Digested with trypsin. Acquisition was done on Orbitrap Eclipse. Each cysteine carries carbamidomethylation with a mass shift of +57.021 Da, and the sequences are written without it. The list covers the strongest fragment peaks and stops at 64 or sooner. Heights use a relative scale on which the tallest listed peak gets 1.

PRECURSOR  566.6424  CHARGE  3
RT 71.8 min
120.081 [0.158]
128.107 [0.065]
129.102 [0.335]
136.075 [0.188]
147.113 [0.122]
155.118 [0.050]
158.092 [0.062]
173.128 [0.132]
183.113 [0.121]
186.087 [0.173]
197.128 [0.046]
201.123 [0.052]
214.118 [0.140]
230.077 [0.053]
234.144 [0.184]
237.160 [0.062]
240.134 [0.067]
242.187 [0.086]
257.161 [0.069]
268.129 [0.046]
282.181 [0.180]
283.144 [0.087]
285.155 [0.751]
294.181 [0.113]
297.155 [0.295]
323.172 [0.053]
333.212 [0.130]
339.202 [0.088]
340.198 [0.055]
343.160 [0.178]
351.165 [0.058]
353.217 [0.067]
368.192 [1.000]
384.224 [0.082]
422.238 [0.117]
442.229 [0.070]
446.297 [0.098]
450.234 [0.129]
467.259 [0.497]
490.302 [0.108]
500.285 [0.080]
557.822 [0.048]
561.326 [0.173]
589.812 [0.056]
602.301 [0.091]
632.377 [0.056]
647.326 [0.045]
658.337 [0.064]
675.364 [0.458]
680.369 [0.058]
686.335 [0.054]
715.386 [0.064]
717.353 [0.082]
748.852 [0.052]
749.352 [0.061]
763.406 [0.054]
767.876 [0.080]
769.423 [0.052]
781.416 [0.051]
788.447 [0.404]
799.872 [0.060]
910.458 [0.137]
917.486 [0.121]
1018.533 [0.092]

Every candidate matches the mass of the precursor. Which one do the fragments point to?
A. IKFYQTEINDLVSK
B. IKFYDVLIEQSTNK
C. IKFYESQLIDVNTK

Answer: A
Ion matches (b and y): 13 for A, 3 for B and 2 for C.

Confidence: firm, 99%
Fragment ions:
| m/z | ion |
|---|---|
| 120.081 | immonium F |
| 129.102 | y1-H2O |
| 136.075 | immonium Y |
| 147.113 | y1 |
| 234.144 | y2 |
| 242.187 | b2 |
| 333.212 | y3 |
| 343.160 | IND internal |
| 442.229 | NDLV internal |
| 446.297 | y4 |
| 561.326 | y5 |
| 658.337 | y6-NH3 |
| 675.364 | y6 |
| 680.369 | b5 |
| 763.406 | b6-H2O |
| 781.416 | b6 |
| 788.447 | y7 |
| 910.458 | b7 |
| 917.486 | y8 |
| 1018.533 | y9 |